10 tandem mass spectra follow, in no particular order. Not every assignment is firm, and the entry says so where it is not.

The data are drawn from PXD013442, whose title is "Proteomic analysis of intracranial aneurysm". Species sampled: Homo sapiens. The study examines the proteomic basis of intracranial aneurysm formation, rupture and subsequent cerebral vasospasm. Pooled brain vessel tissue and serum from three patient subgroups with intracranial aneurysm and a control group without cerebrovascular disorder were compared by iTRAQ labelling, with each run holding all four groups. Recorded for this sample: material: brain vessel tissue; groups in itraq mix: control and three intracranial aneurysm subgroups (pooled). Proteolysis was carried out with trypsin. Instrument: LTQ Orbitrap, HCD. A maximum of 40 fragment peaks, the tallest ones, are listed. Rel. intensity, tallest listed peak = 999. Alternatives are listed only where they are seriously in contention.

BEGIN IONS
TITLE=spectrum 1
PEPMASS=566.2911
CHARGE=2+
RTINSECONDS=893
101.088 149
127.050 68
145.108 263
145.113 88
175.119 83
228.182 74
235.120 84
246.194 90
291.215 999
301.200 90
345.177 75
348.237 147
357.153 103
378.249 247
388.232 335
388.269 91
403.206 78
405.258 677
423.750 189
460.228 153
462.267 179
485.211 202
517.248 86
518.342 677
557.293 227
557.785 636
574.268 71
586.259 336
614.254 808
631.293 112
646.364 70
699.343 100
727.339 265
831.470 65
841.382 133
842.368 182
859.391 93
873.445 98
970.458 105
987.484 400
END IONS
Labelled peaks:
mz,ion
145.108,whole tag
291.215,y1
357.153,b2-17
388.232,y2-17
405.258,y2
485.211,b3
518.342,y3
557.293,parent-18^2
557.785,parent-17^2
586.259,a4
614.254,b4
699.343,a5
727.339,b5
841.382,b6
873.445,y6
Best candidate: (+144.10)-NDE(-18.01)ELNK(+144.10) (medium); alternatively (+144.10)-ND(-18.01)EELNK(+144.10) (very low)
Positional isomers that this scan does not fully resolve.

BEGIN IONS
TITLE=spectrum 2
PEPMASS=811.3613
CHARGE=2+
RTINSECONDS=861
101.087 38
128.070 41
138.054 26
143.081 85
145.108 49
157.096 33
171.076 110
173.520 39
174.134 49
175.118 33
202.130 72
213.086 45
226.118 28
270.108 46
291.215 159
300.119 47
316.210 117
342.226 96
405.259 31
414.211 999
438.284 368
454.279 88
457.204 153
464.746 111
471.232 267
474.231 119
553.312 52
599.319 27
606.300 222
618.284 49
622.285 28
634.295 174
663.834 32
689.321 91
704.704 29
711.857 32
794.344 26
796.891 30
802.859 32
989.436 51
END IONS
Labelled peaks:
mz,ion
143.081,int. P(+15.99)G-28
145.108,whole tag
171.076,int. P(+15.99)G
174.134,a1
175.118,y1
202.130,b1
213.086,int. PD
270.108,int. PDG
300.119,int. P(+15.99)GE
414.211,b3
457.204,y4-17
471.232,b4
474.231,y4
606.300,a5
618.284,y6
634.295,b5
689.321,y7
Best candidate: (+144.10)-GPDGYP(+15.99)GEAGSP(+15.99)GER (medium)

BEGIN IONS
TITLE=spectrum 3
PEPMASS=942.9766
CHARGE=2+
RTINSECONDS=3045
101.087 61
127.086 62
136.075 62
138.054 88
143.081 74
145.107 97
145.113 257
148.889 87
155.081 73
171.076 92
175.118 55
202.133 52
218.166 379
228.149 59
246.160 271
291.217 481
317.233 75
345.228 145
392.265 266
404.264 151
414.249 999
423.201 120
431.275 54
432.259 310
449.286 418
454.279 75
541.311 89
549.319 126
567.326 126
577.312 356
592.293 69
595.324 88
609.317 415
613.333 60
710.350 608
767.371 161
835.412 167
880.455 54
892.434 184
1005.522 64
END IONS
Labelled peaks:
mz,ion
127.086,int. GP-28
136.075,immonium Y
155.081,int. GP
218.166,a1
246.160,b1
291.217,y1
317.233,a2
345.228,b2
392.265,y2
404.264,a3
414.249,b3-18
431.275,y3-18
432.259,b3
449.286,y3
567.326,a4
577.312,b4-18
592.293,y4-17
595.324,b4
609.317,y4
710.350,b5
767.371,b6
835.412,y6
880.455,b7
892.434,y7
1005.522,y8
Best candidate: (+144.10)-TVSYN(+0.98)GILGPEC(+57.02)GTK(+144.10) (high)
PTMs: an iTRAQ 4-plex tag on the N-terminus, deamidation on N5, carbamidomethylation on C12 and an iTRAQ 4-plex tag on K15
Matched intensity: 81%
Cleavages seen: 13 of 14

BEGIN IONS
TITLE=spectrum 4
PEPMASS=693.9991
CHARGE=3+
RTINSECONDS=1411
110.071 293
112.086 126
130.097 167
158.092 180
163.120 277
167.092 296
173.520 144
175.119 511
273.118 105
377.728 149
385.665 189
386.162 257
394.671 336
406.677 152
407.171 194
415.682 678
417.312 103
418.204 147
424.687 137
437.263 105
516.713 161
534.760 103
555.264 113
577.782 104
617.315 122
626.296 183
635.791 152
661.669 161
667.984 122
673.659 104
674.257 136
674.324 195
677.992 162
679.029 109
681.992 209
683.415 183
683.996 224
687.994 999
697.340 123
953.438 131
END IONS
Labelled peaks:
mz,ion
110.071,immonium H
112.086,immonium R-17
158.092,y1-17
175.119,y1
273.118,y2-17
377.728,b4^2
417.312,b1
418.204,y3
534.760,b6^2
555.264,y4
626.296,y5
635.791,b8^2
683.415,b3
687.994,parent-18^3
697.340,y6
953.438,b14^2
Best candidate: (+144.10)-K(+144.10)HEAFESDLAAHQDR, carrying a potassium ion in place of a proton (+37.956 Da) at an undetermined site (fairly high)

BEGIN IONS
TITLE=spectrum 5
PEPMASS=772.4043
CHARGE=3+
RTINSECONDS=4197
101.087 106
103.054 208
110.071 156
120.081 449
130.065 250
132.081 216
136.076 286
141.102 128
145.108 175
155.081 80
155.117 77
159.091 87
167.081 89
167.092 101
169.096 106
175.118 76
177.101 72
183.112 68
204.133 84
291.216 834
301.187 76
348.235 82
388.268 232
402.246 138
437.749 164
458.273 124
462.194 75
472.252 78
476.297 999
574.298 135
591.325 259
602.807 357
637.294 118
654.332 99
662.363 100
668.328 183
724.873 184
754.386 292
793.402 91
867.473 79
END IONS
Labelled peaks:
mz,ion
120.081,immonium F
136.076,immonium Y
291.216,y1
402.246,y2-17
437.749,b6^2
476.297,y3
574.298,b9^2
591.325,y4
602.807,b10^2
668.328,b11^2
724.873,b12^2
754.386,y5
867.473,y6
Best candidate: (+144.10)-ITFRPDSADGMLLYN(+0.98)GQK(+144.10) (high)
PTMs: an iTRAQ 4-plex tag on the N-terminus, deamidation on N15 and an iTRAQ 4-plex tag on K18
Matched intensity: 58%
Cleavages seen: 9 of 17

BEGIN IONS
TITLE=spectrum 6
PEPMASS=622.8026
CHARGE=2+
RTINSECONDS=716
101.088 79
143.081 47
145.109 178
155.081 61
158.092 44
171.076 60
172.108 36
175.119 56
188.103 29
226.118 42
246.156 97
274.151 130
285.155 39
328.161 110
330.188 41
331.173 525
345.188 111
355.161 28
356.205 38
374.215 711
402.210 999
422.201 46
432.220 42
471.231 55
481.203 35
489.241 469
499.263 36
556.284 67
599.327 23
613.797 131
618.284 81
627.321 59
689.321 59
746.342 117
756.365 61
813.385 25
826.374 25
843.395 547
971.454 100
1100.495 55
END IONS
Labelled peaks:
mz,ion
143.081,int. P(+15.99)G-28
145.109,whole tag
155.081,int. PG
158.092,y1-17
171.076,int. P(+15.99)G
175.119,y1
226.118,int. GAP
246.156,a1
274.151,b1
328.161,y3-17
331.173,b2
345.188,y3
355.161,int. PGAE
374.215,a3
402.210,b3
422.201,y9^2
432.220,y4
471.231,y5-18
489.241,y5
499.263,b4
556.284,b5
599.327,a6
613.797,parent-18^2
618.284,y6
627.321,b6
689.321,y7
746.342,y8
756.365,b7
813.385,b8
826.374,y9-17
843.395,y9
971.454,y11
Best candidate: (+144.10)-EGAPGAEGSP(+15.99)GR (medium)

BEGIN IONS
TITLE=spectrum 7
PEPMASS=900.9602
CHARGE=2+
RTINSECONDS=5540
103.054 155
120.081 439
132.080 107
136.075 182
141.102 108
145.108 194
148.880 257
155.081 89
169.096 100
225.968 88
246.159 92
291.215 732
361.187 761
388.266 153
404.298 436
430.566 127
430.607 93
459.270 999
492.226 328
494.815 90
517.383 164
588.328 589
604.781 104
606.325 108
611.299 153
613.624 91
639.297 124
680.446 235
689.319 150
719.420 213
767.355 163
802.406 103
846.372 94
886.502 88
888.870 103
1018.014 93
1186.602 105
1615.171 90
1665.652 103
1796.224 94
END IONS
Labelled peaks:
mz,ion
120.081,immonium F
246.159,b1
291.215,y1
361.187,b2
459.270,y3
492.226,b3
588.328,y4-18
611.299,a4
639.297,b4
719.420,y5
767.355,b5
Best candidate: (+144.10)-TDMFQTVDLFE(-18.01)GK(+144.10) (fairly high)
PTMs: an iTRAQ 4-plex tag on the N-terminus, dehydration on E11 and an iTRAQ 4-plex tag on K13
Matched intensity: 54%
Cleavages seen: 8 of 12

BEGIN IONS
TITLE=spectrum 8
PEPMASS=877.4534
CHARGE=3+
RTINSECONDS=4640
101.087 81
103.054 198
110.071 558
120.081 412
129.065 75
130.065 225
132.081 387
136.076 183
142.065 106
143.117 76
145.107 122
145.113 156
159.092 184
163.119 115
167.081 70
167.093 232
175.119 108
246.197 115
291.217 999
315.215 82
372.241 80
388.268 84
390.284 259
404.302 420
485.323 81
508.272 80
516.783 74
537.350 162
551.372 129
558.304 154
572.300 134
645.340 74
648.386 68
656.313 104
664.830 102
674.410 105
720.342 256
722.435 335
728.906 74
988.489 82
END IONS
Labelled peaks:
mz,ion
110.071,immonium H
120.081,immonium F
159.092,immonium W
291.217,y1
372.241,b2
404.302,y2
551.372,y3
558.304,b3
645.340,b4
648.386,y4-17
656.313,b9^2
720.342,b10^2
722.435,y5
728.906,y11^2
988.489,b7
Best candidate: (+144.10)-INE(+57.02)STQNWHQLENIGNFIK(+144.10) (medium)

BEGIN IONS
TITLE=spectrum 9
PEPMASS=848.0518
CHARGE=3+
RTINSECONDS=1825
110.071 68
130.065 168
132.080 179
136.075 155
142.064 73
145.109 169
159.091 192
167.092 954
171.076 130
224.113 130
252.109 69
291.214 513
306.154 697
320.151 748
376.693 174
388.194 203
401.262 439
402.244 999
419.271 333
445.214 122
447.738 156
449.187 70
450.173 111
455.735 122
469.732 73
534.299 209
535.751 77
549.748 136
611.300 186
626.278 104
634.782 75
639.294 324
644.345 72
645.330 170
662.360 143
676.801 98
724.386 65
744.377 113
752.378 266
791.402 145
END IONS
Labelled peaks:
mz,ion
110.071,immonium H
136.075,immonium Y
145.109,whole tag
159.091,immonium W
224.113,int. GH(+57.02)-28
252.109,int. GH(+57.02)
291.214,y1
320.151,b4^2
376.693,b5^2
388.194,b2
401.262,y2-18
402.244,y2-17
419.271,y2
445.214,b3
469.732,b6^2
534.299,y3
549.748,b7^2
611.300,a4
634.782,b9-18^2
639.294,b4
644.345,y4-18
645.330,y4-17
662.360,y4
724.386,a5
752.378,b5
791.402,y5
Best candidate: (+144.10)-QDGH(+57.02)LWC(+57.02)STTSNYEQDQK(+144.10) (medium)

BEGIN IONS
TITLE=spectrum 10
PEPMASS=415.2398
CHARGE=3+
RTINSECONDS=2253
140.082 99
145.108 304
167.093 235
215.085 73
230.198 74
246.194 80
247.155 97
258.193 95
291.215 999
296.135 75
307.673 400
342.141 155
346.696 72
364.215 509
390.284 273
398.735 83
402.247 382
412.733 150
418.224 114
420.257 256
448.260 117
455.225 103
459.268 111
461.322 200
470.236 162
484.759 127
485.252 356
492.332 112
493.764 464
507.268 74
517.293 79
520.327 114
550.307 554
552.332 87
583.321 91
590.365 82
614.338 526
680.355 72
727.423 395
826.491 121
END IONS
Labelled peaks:
mz,ion
145.108,whole tag
230.198,a1
258.193,b1
291.215,y1
307.673,y3^2
364.215,y4^2
402.247,y2-18
412.733,b5^2
418.224,b2
420.257,y2
484.759,y6-18^2
485.252,y6-17^2
493.764,y6^2
517.293,b3
614.338,y3
727.423,y4
826.491,y5
Best candidate: (+144.10)-LC(+57.02)VLH(+57.02)EK(+144.10) (fairly high)
PTMs: an iTRAQ 4-plex tag on the N-terminus, carbamidomethylation on C2, carbamidomethylation on H5 and an iTRAQ 4-plex tag on K7
Matched intensity: 63%
Cleavages seen: 6 of 6